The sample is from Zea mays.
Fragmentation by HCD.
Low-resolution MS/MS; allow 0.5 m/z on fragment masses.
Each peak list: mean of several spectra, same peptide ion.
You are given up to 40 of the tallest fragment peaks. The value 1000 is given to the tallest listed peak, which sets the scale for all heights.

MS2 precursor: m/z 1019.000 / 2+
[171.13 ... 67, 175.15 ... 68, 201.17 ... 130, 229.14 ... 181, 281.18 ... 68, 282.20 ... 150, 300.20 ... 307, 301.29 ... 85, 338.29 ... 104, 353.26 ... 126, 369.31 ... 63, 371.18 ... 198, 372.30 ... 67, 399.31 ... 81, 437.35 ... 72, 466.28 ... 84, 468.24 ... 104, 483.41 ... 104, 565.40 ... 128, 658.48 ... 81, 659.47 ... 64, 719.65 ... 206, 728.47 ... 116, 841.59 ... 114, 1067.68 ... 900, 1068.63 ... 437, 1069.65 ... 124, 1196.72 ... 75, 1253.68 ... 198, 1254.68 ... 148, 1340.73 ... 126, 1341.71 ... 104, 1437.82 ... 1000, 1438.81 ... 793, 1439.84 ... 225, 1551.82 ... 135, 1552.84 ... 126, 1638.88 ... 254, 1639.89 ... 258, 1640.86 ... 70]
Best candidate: EVAVSNPSGEPELYQVYR 99%
Intensity explained: 83%
Bond coverage: 14 of 17
Peak annotations: {"y1+": 175.15, "a2+": 201.17, "b2+": 229.14, "b3-H2O+": 282.20, "b3+": 300.20, "y2+": 338.29, "a4+": 371.18, "b4+": 399.31, "y3+": 437.35, "b5-H2O+": 468.24, "y4+": 565.40, "y12++": 719.65, "y5+": 728.47, "y6+": 841.59, "y8+": 1067.68, "y8+ isotope": 1068.63, "y10+": 1253.68, "y10+ isotope": 1254.68, "y11+": 1340.73, "y11+ isotope": 1341.71, "y12+": 1437.82, "y12+ isotope": 1438.81, "y13+": 1551.82, "y13+ isotope": 1552.84, "y14+": 1638.88, "y14+ isotope": 1639.89}